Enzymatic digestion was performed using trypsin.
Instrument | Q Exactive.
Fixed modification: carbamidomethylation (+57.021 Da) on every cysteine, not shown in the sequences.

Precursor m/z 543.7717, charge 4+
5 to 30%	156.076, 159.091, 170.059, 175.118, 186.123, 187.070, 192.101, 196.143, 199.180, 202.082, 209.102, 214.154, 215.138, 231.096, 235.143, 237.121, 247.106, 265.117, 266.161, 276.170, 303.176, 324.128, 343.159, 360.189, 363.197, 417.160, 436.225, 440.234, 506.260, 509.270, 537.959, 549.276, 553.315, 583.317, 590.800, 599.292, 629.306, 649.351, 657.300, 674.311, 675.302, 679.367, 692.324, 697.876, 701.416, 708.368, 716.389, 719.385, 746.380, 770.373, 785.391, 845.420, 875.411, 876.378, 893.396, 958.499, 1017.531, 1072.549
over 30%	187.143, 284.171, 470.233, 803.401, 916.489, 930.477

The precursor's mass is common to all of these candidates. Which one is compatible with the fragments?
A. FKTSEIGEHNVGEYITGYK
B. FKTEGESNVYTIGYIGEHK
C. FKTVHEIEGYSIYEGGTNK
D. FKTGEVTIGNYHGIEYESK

The answer is B.

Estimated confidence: firm
Peaks accounted for: {"187.070": "int EG", "187.143": "int TI-CO", "202.082": "int SN", "215.138": "int TI", "231.096": "int TE", "237.121": "int YT-CO", "247.106": "int YT-H2O", "265.117": "int YT", "266.161": "y(2)-H2O", "276.170": "b(2)", "284.171": "y(2)", "324.128": "int GEH", "360.189": "b(3)-NH3", "417.160": "int TEGE", "470.233": "y(4)", "506.260": "b(4)", "509.270": "y(9)^2", "583.317": "y(5)", "590.800": "y(10)^2", "599.292": "y(16)^3", "674.311": "b(6)-H2O", "675.302": "b(6)-NH3", "692.324": "b(6)", "746.380": "y(6)", "785.391": "y(7)-H2O", "803.401": "y(7)", "876.378": "b(8)-NH3", "893.396": "b(8)", "916.489": "y(8)", "1017.531": "y(9)"}